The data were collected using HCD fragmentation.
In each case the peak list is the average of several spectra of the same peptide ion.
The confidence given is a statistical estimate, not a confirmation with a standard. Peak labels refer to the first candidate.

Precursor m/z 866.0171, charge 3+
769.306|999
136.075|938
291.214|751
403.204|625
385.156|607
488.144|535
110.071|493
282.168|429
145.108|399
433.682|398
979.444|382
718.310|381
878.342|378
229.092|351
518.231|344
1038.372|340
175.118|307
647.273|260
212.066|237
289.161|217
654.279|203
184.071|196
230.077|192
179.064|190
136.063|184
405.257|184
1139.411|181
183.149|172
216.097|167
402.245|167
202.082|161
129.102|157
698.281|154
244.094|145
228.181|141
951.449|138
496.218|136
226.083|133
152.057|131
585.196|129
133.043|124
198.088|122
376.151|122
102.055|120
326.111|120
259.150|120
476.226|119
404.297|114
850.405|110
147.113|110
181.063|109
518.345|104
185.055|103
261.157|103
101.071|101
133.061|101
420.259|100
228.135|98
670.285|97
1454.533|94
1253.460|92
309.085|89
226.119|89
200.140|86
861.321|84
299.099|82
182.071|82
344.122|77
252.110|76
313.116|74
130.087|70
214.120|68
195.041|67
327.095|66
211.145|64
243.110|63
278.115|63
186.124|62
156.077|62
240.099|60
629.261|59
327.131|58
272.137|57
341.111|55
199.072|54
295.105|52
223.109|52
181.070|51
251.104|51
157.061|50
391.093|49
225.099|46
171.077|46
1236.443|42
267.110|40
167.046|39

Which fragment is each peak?
imm(E) at 102.055 | imm(H) at 110.071 | imm(C(cam)) at 133.043 | imm(Y) at 136.075 | cleaved tag at 145.108 | y1 at 175.118 | internal-PI-CO at 183.149 | internal-SN-H2O at 184.071 | internal-NT-H2O at 198.088 | internal-SN at 202.082 | internal-PI at 211.145 | internal-NT at 216.097 | internal-NN at 229.092 | internal-DN at 230.077 | y4-NH3²⁺ at 251.104 | y2-NH3 at 272.137 | b1 at 282.168 | y2 at 289.161 | internal-DNN at 344.122 | b5-H2O²⁺ at 376.151 | b5²⁺ at 385.156 | internal-C(+57.02)DD at 391.093 | y3 at 403.204 | b6²⁺ at 433.682 | internal-PC(+57.02)DD at 488.144 | y4 at 518.231 | internal-PC(+57.02)DDP at 585.196 | y5-H2O at 629.261 | y5 at 647.273 | b4 at 654.279 | internal-PC(+57.02)DDPI at 698.281 | y6 at 718.310 | b5 at 769.306 | y7-NH3 at 861.321 | y7 at 878.342 | a7 at 951.449 | b7 at 979.444 | y8 at 1038.372 | y9 at 1139.411 | y10-NH3 at 1236.443 | y10 at 1253.460 | y12 at 1454.533

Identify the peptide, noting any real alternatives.
(+144.10)-HPC(+57.02)DDPIYSNNTC(+57.02)C(+57.02)AEDNNR (prob. 99%)

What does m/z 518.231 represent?
The peak at m/z 518.231 belongs to y4, i.e. the last 4 residues (DNNR), charge 1+.